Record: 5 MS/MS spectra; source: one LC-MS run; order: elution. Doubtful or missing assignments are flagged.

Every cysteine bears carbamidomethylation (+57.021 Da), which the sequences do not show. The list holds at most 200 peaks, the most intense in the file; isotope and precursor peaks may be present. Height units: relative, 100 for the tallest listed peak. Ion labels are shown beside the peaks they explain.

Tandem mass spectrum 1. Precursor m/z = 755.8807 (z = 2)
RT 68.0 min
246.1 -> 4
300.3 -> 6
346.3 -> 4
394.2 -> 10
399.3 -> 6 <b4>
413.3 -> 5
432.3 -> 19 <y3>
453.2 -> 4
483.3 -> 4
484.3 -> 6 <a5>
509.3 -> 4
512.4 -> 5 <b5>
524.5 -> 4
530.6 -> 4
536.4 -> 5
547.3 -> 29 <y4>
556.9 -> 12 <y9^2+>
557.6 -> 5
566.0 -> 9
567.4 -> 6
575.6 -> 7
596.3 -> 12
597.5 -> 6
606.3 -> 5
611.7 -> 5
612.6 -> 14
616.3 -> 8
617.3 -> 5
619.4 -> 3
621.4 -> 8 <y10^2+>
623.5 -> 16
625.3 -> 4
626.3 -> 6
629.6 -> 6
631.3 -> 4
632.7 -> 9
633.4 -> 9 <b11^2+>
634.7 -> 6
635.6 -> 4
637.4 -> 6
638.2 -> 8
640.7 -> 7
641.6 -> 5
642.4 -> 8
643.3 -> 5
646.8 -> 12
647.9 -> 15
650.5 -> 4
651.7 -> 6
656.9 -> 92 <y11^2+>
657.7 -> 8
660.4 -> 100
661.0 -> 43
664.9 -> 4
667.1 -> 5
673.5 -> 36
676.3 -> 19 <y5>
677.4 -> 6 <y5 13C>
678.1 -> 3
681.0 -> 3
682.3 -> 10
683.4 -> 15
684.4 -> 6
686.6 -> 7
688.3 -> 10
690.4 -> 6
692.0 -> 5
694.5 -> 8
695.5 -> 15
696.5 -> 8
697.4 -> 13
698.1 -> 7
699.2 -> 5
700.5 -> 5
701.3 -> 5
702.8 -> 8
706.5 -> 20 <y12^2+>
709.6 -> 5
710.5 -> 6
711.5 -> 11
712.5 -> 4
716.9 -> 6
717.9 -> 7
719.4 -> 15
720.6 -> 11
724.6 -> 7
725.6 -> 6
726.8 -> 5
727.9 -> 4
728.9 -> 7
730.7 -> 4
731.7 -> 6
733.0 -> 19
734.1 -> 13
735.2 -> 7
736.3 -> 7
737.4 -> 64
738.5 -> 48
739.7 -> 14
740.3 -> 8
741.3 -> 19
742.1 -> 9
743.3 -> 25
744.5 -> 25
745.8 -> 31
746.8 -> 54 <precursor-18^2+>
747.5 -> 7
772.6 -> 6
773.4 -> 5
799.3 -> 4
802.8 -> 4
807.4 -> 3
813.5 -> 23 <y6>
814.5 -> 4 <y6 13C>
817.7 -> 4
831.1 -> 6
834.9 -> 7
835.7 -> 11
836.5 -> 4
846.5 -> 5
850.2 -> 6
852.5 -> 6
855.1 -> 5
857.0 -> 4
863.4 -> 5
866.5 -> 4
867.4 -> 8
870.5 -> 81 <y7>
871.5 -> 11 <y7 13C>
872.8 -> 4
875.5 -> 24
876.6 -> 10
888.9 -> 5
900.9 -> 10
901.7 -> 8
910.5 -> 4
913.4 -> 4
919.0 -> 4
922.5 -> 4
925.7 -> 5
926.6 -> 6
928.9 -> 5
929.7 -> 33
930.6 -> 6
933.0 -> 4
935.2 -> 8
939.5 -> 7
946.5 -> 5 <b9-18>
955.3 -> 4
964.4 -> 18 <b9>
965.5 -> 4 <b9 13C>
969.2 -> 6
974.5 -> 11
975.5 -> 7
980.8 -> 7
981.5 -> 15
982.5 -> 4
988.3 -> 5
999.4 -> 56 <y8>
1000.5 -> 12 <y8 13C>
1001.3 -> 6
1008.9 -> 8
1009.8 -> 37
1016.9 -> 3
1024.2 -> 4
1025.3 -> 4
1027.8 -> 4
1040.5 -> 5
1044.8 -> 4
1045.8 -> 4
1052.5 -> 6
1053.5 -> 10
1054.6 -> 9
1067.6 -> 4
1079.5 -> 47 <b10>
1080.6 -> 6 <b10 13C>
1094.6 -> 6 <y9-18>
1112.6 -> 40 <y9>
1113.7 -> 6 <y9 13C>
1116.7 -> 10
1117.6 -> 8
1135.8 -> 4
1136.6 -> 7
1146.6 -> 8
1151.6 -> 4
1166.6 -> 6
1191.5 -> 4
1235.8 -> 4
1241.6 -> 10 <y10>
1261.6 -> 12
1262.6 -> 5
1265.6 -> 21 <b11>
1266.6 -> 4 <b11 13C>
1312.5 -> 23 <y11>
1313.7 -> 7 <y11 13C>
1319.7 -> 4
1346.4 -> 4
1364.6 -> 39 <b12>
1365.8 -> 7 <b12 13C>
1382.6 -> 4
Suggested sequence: VVAELEGHEDWVK
Posterior probability: 99%
Next best: none
Precursor mass error: +0.3 ppm
Residues whose order the peaks leave open: none

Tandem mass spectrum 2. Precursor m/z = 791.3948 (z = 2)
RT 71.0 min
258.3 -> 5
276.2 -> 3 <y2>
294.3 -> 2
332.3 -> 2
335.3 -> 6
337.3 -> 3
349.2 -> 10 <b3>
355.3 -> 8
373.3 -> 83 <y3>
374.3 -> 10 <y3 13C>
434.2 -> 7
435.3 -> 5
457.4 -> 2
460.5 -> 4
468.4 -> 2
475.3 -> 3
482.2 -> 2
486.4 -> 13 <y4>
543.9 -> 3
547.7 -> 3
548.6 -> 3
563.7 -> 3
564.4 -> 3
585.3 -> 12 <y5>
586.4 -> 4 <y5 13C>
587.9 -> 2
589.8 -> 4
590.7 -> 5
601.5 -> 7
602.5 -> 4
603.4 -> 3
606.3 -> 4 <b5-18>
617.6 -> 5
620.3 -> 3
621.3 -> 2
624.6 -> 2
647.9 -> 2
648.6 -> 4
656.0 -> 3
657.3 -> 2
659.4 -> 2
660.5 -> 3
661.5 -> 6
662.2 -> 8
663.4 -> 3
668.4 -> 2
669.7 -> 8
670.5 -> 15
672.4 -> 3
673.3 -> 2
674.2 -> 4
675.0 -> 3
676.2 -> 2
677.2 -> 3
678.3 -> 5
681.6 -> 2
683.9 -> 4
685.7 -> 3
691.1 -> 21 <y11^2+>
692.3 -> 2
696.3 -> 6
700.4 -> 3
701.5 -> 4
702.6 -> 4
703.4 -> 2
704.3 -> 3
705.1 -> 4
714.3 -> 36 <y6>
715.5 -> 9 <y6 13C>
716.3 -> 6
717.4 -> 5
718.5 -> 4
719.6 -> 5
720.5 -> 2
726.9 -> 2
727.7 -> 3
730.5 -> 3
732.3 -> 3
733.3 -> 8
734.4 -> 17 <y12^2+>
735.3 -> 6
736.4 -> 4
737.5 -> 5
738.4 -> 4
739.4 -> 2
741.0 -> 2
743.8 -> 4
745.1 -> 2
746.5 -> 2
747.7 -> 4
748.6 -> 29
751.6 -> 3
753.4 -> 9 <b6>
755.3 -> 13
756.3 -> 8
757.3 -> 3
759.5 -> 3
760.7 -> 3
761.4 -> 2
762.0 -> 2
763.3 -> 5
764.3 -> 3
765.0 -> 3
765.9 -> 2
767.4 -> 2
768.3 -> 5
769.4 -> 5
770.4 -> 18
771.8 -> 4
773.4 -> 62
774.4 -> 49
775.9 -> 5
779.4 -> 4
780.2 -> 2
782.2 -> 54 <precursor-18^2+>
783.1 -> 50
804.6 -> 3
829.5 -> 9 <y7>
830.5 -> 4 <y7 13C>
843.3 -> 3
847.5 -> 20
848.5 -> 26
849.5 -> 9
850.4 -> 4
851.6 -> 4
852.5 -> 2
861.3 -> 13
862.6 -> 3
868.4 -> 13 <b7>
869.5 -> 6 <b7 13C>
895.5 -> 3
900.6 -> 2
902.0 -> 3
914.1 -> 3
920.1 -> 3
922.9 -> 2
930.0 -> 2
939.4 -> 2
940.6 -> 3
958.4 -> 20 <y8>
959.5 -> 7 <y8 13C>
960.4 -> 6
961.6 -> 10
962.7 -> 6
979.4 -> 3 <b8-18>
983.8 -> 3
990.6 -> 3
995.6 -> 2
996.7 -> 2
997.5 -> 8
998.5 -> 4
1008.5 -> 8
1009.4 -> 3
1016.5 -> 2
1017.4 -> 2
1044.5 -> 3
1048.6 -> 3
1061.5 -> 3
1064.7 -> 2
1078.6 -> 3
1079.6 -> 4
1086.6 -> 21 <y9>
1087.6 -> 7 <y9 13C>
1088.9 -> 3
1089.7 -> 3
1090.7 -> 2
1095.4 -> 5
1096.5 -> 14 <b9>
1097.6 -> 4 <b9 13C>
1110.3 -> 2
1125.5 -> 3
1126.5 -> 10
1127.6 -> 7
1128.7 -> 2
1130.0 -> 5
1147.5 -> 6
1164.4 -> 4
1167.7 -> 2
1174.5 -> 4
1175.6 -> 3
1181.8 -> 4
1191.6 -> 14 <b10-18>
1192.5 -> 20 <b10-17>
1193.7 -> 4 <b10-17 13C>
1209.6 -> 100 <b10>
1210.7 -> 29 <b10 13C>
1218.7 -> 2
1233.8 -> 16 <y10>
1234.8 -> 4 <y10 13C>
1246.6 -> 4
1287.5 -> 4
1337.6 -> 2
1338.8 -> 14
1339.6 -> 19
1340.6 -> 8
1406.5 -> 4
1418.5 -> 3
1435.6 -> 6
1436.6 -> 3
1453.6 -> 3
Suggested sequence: NSFFKEDEVIPEK
Posterior probability: 99%
Next best: none
Precursor mass error: +1.8 ppm
Residues whose order the peaks leave open: E12-K13

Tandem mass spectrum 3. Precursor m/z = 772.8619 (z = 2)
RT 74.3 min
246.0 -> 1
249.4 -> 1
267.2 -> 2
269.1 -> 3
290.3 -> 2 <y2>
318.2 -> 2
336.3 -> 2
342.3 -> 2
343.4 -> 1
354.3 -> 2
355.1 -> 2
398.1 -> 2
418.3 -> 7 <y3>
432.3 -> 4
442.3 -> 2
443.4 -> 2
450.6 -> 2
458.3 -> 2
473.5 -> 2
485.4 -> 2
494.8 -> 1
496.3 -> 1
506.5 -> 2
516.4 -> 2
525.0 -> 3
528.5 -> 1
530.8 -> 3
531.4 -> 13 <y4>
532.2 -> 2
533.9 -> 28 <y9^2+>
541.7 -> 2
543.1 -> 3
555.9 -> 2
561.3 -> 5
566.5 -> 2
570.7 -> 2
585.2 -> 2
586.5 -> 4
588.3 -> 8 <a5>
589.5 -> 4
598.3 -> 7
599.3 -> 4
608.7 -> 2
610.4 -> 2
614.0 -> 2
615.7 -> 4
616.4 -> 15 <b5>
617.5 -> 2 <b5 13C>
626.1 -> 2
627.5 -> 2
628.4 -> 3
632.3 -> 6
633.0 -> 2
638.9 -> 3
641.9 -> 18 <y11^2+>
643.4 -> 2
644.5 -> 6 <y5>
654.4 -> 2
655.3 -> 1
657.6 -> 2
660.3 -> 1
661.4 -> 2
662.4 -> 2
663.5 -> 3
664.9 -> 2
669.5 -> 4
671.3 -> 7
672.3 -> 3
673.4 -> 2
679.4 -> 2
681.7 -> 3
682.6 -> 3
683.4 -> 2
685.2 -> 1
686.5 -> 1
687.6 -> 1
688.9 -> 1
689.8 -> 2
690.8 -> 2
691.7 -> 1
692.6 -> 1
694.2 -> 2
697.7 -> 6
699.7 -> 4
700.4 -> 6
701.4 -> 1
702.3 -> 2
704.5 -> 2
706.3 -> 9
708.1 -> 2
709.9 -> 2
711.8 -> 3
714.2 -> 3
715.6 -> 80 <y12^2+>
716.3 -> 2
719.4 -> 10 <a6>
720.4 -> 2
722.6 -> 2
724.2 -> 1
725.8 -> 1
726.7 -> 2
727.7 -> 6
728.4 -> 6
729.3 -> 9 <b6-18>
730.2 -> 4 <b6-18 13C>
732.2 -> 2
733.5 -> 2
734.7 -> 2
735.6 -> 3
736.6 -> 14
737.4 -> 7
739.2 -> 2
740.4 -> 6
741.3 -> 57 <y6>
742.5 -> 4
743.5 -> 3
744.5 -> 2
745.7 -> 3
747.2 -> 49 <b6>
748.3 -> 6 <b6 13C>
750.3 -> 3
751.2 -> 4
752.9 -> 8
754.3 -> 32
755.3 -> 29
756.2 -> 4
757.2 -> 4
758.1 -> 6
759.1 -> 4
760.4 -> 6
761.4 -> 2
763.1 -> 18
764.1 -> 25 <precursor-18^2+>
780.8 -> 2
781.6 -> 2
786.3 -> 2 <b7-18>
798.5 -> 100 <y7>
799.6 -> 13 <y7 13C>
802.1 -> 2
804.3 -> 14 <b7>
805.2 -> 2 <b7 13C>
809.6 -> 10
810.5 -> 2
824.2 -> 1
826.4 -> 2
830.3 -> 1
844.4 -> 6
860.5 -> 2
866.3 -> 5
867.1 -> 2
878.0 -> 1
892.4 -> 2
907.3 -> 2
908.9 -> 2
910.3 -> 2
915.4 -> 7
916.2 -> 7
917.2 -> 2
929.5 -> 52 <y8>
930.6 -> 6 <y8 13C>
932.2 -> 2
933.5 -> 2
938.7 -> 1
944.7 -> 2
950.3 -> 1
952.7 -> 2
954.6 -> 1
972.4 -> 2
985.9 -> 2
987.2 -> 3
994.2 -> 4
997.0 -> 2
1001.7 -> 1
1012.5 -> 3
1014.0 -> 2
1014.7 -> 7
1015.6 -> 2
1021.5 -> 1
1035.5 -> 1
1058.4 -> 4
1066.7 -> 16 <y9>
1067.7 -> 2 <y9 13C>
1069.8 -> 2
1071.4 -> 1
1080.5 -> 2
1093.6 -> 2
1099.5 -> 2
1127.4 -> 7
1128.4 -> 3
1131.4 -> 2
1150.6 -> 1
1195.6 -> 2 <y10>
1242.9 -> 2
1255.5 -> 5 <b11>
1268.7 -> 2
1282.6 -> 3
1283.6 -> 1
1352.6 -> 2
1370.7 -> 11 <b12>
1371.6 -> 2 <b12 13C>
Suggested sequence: DFSEHMGPILQDR
Posterior probability: 99%
Next best: none
Precursor mass error: +0.2 ppm
Residues whose order the peaks leave open: none

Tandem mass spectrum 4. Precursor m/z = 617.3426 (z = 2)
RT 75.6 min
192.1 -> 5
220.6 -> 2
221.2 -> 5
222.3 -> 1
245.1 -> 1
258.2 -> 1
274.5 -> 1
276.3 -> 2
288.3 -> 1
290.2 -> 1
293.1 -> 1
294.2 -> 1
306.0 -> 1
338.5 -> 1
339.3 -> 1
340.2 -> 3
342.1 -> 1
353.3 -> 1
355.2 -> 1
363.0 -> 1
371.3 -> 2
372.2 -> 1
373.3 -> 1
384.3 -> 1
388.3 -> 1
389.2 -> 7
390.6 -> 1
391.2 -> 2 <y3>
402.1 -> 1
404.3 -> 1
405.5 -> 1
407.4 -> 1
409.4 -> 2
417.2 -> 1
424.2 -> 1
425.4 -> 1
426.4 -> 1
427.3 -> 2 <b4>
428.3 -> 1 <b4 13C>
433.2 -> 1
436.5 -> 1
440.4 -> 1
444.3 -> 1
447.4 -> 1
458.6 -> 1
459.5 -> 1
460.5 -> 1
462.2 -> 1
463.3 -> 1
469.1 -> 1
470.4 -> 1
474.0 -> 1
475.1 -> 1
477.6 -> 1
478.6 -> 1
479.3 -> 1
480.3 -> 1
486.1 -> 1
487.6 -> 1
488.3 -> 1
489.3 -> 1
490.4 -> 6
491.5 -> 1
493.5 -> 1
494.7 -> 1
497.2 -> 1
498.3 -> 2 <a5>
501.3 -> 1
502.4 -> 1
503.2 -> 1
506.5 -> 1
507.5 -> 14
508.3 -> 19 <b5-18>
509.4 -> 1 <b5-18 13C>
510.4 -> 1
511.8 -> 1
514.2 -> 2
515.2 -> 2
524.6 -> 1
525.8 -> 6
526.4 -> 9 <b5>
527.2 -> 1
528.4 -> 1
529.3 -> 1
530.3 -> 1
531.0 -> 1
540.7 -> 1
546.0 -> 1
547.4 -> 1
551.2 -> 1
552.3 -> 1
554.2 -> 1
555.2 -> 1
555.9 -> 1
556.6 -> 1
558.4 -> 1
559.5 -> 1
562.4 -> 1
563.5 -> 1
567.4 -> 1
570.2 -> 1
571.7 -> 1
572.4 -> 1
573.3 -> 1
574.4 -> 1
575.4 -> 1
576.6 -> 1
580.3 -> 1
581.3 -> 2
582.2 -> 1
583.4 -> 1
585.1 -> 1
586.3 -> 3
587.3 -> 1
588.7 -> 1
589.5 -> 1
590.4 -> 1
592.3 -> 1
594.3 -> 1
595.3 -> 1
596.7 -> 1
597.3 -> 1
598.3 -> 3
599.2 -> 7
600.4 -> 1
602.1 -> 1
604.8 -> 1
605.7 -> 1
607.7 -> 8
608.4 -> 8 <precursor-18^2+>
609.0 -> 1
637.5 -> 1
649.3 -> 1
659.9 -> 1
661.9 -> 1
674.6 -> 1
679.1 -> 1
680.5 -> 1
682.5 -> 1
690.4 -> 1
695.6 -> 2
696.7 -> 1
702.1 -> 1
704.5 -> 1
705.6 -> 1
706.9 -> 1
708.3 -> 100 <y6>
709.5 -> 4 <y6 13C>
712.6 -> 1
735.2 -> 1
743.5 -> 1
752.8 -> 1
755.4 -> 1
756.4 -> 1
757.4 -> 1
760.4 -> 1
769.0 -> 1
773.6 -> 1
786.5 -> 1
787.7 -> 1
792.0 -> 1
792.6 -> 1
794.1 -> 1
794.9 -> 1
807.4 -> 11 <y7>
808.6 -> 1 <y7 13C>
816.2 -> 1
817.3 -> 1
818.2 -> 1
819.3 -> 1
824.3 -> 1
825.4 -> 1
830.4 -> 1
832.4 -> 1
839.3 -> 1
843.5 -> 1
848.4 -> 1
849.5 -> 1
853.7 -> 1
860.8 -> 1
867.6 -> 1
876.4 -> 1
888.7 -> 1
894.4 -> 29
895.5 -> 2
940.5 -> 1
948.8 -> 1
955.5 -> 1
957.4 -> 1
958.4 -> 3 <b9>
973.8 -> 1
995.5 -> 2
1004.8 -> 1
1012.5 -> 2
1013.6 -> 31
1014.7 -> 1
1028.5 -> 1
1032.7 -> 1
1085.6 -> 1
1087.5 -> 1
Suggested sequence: KNALVGLFDEK
Posterior probability: 70%
Next best: none

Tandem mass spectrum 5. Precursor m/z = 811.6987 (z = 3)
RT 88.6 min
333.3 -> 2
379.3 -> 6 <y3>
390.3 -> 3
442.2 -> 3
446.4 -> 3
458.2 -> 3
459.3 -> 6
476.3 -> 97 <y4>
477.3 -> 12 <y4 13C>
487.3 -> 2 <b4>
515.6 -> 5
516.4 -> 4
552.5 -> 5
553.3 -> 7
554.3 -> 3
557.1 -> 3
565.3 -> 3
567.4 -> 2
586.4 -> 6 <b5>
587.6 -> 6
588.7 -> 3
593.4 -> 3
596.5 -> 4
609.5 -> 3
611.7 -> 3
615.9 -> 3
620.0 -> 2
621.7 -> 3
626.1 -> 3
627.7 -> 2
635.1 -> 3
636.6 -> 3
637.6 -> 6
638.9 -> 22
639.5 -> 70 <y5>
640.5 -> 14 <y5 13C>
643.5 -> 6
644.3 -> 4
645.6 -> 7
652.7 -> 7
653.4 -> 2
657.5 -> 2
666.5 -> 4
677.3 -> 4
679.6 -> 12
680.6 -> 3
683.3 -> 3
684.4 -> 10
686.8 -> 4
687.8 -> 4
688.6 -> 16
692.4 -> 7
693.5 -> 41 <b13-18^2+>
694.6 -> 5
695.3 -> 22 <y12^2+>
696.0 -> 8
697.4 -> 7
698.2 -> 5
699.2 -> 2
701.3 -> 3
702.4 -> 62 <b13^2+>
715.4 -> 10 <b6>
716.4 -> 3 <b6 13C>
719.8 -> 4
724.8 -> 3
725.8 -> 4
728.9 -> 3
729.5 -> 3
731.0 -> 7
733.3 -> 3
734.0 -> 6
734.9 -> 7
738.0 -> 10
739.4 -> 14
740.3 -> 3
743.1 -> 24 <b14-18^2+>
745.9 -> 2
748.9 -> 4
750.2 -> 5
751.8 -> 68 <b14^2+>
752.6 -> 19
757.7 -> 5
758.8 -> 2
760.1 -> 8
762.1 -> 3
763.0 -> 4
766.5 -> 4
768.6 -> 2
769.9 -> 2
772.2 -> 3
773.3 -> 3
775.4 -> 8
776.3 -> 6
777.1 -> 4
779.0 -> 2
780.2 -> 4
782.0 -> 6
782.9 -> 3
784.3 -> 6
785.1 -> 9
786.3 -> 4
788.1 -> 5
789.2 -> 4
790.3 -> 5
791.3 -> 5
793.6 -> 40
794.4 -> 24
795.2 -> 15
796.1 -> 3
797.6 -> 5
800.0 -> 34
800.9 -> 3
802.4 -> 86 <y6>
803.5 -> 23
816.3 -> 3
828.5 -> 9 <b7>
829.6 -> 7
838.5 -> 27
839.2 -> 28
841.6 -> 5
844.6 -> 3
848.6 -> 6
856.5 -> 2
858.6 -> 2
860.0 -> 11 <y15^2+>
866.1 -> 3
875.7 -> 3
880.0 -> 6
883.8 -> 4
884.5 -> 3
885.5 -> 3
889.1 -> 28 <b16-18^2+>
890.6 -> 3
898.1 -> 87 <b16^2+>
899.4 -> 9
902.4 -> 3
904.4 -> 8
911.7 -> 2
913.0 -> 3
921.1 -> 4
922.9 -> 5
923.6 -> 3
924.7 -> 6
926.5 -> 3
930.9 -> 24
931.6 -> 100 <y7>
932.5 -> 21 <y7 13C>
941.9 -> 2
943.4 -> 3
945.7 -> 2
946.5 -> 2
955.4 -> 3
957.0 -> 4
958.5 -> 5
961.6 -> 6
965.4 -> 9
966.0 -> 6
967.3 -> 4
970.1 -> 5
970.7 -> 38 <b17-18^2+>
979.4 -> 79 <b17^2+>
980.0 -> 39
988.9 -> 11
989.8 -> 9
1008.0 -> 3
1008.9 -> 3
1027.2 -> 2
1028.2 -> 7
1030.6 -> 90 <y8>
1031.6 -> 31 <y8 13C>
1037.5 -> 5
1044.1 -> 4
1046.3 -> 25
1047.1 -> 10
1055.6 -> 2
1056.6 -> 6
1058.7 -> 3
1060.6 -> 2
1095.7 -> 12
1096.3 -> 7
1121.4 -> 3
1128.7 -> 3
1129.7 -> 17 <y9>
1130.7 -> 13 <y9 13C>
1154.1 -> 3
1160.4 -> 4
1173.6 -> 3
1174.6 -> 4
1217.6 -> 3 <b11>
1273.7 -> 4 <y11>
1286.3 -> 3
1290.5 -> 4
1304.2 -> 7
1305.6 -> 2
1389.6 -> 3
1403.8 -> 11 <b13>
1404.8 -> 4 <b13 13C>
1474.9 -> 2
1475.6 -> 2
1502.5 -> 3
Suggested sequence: YHGEVEIGCDGSVVEYYPGFR
Posterior probability: 99%
Next best: none
Precursor mass error: -0.0 ppm
Residues whose order the peaks leave open: Y1-E4, G8-C9, G19-R21

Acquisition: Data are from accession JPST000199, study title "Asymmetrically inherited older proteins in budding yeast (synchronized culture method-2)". The sample was taken from Saccharomyces cerevisiae. The sample: run type: fraction series; material: daughter cells; time: one synchronized cell cycle from virgin G1 cells; fraction: 4. Digest: trypsin. Recorded on LTQ Orbitrap. Fragment masses are of low resolution, good to about 0.5 m/z.